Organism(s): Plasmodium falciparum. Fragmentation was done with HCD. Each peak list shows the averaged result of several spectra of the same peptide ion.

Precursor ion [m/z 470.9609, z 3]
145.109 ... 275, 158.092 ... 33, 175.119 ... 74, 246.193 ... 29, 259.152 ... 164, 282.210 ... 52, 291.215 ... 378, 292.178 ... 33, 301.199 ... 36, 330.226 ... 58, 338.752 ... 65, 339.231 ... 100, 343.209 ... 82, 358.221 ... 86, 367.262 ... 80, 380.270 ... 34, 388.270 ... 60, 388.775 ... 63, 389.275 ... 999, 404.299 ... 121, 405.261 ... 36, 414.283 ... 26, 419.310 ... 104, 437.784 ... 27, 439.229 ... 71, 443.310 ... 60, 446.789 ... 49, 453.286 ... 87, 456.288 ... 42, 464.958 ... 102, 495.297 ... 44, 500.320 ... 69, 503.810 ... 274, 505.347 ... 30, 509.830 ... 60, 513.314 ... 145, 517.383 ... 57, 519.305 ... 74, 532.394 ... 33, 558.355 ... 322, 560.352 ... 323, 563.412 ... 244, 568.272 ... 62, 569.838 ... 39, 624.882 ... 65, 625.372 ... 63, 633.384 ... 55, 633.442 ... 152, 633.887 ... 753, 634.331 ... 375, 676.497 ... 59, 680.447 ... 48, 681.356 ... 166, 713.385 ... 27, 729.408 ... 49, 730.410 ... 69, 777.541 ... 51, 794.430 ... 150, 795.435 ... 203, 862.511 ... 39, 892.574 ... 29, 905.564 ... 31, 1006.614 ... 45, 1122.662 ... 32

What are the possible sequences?
(itraq4)-FINDTIK(itraq4)K(itraq4) (99%)

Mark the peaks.
145.109 = cleaved tag, 282.210 = y2++, 291.215 = y1, 292.178 = b1, 338.752 = y3++, 380.270 = y4-H2O++, 389.275 = y4++, 405.261 = b2, 437.784 = y5-H2O++, 446.789 = y5++, 464.958 = prec-H2O+++, 495.297 = y6-NH3++, 503.810 = y6++, 519.305 = b3, 560.352 = y7++, 563.412 = y2, 634.331 = b4, 676.497 = y3, 777.541 = y4, 892.574 = y5, 1006.614 = y6